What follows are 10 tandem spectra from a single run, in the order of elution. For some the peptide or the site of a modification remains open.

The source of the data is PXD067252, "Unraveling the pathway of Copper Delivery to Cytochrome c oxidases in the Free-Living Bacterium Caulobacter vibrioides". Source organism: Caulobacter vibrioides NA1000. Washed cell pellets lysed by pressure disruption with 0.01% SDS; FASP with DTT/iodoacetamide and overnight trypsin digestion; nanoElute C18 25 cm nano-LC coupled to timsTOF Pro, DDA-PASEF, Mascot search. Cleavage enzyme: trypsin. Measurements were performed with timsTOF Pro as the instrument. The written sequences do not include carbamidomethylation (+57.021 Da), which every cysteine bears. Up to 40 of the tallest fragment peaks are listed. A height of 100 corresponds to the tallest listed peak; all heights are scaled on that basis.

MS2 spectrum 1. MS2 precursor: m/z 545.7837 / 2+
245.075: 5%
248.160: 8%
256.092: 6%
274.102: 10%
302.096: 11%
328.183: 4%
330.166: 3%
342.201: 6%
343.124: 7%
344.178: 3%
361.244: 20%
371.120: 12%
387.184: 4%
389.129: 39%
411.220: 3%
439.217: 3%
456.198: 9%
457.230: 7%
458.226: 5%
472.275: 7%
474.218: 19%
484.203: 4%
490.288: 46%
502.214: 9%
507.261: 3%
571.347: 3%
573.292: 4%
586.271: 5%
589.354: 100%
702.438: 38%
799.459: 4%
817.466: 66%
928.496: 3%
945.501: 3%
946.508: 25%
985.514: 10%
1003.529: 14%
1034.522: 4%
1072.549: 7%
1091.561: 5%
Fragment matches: internal ED (245.075) | y2 (248.160) | b3-H2O (256.092) | b3 (274.102) | internal GED (302.096) | internal DIV (328.183) | internal IVE (342.201) | internal ELT (344.178) | y3 (361.244) | b4-H2O (371.120) | b4 (389.129) | internal EDIV (457.230) | y4-H2O (472.275) | a5 (474.218) | b5-H2O (484.203) | y4 (490.288) | b5 (502.214) | y5-H2O (571.347) | y5 (589.354) | y6 (702.438) | y7-H2O (799.459) | y7 (817.466) | y8-H2O (928.496) | y8 (946.508) | y9-H2O (985.514) | y9 (1003.529)
Ranking:
1. SGEDIVELTK	99%
Backbone bonds with an ion: 8 of 9
Protein's organism: Caulobacter vibrioides

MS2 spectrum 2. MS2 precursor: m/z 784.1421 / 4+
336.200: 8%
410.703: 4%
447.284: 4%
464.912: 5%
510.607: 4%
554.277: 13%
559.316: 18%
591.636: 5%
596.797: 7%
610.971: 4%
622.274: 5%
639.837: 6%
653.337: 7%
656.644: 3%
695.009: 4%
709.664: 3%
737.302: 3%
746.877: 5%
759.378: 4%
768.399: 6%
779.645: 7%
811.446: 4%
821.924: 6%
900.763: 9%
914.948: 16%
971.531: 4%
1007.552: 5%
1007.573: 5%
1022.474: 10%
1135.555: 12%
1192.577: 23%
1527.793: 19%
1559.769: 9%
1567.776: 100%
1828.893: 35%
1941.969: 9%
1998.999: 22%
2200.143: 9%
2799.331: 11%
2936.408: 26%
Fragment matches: b3 (336.200) | b7 2+ (410.703) | y10-H2O 2+ (559.316) | b11 2+ (596.797) | b12 2+ (653.337) | b20 3+ (709.664) | y28 4+ (759.378) | parent-H2O 4+ (779.645) | y7 (811.446) | y15 2+ (821.924) | y17 2+ (914.948) | y9 (1007.573) | b9 (1022.474) | b10 (1135.555) | b11 (1192.577) | y14 (1527.793) | y17 (1828.893) | y18 (1941.969) | y19 (1998.999)
Ranking:
1. VVHVM[Oxidation]THDSIGLGEDGPTHQPVEHVASLR	90%
Backbone bonds with an ion: 11 of 28
Protein's organism: Caulobacter vibrioides

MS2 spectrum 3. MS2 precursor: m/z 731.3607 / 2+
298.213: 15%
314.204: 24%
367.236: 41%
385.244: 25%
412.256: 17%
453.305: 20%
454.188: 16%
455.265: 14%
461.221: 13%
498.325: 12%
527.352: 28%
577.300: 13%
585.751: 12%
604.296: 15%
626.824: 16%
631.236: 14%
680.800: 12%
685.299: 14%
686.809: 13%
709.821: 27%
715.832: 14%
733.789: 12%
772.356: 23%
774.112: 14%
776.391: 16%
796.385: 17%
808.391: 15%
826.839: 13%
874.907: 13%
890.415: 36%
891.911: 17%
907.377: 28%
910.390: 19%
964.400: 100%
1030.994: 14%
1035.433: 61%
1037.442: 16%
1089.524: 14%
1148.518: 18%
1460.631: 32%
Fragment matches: internal IIA (298.213) | b3 (314.204) | internal SIIA (385.244) | y7 2+ (454.188) | b5 (498.325) | y7 (907.377) | y8 (964.400) | y9 (1035.433) | y10 (1148.518)
Ranking:
1. LSIIAGPCQMESR	90%
Backbone bonds with an ion: 4 of 12
Protein's organism: Caulobacter vibrioides

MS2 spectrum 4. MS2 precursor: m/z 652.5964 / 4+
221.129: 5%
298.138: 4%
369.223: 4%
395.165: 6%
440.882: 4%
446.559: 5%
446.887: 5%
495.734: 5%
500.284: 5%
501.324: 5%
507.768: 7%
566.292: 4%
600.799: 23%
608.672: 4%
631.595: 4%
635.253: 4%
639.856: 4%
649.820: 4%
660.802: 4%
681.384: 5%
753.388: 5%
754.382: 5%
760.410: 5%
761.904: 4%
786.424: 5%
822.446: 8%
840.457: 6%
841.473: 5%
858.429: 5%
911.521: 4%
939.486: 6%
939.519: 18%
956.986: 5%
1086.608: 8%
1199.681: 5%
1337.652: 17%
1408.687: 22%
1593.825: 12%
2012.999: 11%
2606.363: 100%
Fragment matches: internal AHGE (395.165) | y12 3+ (446.559) | y4 (501.324) | y9 2+ (507.768) | y11 2+ (600.799) | b8-H2O (822.446) | b8 (840.457) | b9 (939.519) | b10 (1086.608) | b11 (1199.681) | y12 (1337.652) | y13 (1408.687) | b15 (1593.825) | y19 (2012.999)
Ranking:
1. DRLPITGSVFLAHGEPDATEGLRR	90%
Backbone bonds with an ion: 9 of 23
Protein's organism: Caulobacter vibrioides

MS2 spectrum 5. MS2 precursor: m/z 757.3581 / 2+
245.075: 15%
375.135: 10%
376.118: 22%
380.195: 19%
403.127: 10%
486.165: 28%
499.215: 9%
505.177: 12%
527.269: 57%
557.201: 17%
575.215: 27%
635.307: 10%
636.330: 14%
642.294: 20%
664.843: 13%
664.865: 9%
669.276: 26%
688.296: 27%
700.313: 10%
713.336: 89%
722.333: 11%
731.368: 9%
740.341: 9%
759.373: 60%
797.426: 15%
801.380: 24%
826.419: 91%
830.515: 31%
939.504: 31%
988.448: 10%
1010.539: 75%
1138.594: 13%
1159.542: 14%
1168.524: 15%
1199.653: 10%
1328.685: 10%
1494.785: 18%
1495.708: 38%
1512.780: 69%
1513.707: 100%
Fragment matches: b2 (245.075) | internal DMQ (375.135) | b3 (376.118) | b4-H2O (486.165) | y4 (527.269) | b5-H2O (557.201) | b5 (575.215) | y5 (642.294) | b6 (688.296) | y6 (713.336) | b7 (801.380) | y7 (826.419) | y8 (939.504) | y9 (1010.539) | y10 (1138.594) | parent (1513.707)
Ranking:
1. EDMQALIADWHGK	99%
Backbone bonds with an ion: 8 of 12
Protein's organism: Caulobacter vibrioides

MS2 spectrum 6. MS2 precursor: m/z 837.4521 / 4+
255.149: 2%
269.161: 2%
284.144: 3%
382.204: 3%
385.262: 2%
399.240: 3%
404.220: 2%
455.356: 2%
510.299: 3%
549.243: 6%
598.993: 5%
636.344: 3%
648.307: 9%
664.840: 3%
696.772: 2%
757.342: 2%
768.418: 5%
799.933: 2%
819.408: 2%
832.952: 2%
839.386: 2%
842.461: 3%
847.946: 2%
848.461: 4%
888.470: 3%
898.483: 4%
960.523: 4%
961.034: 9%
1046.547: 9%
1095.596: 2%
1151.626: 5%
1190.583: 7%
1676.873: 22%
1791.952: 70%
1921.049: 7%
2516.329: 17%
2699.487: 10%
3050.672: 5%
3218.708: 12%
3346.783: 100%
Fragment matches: y3 (385.262) | internal VWL (399.240) | b6 (549.243) | b7 (648.307) | b13 2+ (664.840) | parent-H2O 4+ (832.952) | y16 2+ (847.946) | y18 2+ (960.523) | b10 (1046.547) | y10-H2O (1095.596) | y16-H2O (1676.873) | y17 (1791.952) | y25 (2699.487) | y28 (3050.672) | y30 (3218.708) | parent (3346.783)
Ranking:
1. GAPADHVWLVPNAVKPPGVEAQPFAEAGRPIR	90%
Backbone bonds with an ion: 10 of 31
Protein's organism: Caulobacter vibrioides

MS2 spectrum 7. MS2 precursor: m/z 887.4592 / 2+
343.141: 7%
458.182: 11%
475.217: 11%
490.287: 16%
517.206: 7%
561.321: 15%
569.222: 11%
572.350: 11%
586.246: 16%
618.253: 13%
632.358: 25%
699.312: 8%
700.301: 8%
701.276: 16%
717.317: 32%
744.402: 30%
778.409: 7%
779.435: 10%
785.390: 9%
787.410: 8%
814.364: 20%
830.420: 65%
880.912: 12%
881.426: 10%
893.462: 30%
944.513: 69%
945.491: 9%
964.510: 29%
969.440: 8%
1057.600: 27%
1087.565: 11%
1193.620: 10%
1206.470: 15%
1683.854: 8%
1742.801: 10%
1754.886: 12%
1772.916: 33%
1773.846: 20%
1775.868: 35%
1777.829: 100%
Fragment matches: b3-H2O (343.141) | internal CDQL (517.206) | y5 (572.350) | b6-H2O (699.312) | b6-NH3 (700.301) | b6 (717.317) | y7 (744.402) | y14-H2O 2+ (778.409) | y14 2+ (787.410) | b7 (830.420) | y9 (944.513) | y10 (1057.600) | b10 (1087.565)
Ranking:
1. VTCDQLILSGDGLLNR	90%
Backbone bonds with an ion: 6 of 15
Protein's organism: Caulobacter vibrioides

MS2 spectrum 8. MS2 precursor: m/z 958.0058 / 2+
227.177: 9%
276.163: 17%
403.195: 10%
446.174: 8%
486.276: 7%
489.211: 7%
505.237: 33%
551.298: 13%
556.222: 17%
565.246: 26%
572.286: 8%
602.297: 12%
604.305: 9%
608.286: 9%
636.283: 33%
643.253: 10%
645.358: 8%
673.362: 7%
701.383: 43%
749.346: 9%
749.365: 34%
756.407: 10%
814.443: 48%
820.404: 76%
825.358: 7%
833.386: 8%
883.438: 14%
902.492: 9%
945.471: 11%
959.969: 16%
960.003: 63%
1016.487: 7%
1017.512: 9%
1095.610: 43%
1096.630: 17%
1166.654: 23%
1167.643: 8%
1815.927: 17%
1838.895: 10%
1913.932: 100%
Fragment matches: y2 (276.163) | y5 (505.237) | b5 (565.246) | b6-CH4SO (572.286) | y6 (604.305) | a6 (608.286) | b6 (636.283) | b7 (749.365) | b8-CH4SO (756.407) | y8 (814.443) | b8 (820.404) | y11 (1095.610) | y12 (1166.654)
Ranking:
1. FAQM[Oxidation]AALAPALPLVGGDTR	90%
Backbone bonds with an ion: 8 of 18
Protein's organism: Caulobacter vibrioides

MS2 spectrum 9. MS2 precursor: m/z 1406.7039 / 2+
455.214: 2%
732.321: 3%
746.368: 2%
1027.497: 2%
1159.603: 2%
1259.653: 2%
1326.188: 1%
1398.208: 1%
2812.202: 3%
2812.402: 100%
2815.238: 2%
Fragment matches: b6 (732.321) | b9-H2O (1027.497) | b11 (1259.653) | parent-NH3 2+ (1398.208) | parent (2812.402)
Ranking:
1. YNPDIEITVITPAQVDQAVNGGAGVDR	60%

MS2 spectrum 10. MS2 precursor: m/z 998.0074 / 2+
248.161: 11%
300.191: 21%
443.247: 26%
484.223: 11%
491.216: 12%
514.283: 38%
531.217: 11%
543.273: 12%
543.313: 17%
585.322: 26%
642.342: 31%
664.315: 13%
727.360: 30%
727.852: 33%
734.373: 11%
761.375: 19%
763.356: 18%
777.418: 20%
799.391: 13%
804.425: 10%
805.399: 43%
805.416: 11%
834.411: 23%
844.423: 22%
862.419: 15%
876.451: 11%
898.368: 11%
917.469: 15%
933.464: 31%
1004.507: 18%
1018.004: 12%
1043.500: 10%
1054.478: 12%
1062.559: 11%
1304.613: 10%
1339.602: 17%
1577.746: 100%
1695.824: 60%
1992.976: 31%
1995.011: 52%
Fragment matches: y3 (300.191) | b4 (443.247) | b5 (514.283) | y6 (543.313) | b6 (642.342) | b8-H2O (844.423) | b8 (862.419) | b9 (933.464) | b10 (1004.507) | b11-H2O (1043.500) | y11 (1062.559) | b13 (1339.602) | b17 (1695.824) | parent (1995.011)
Ranking:
1. ETLVAQGYAAGYDLSGVLPA	90%
Backbone bonds with an ion: 9 of 19
Protein's organism: Caulobacter vibrioides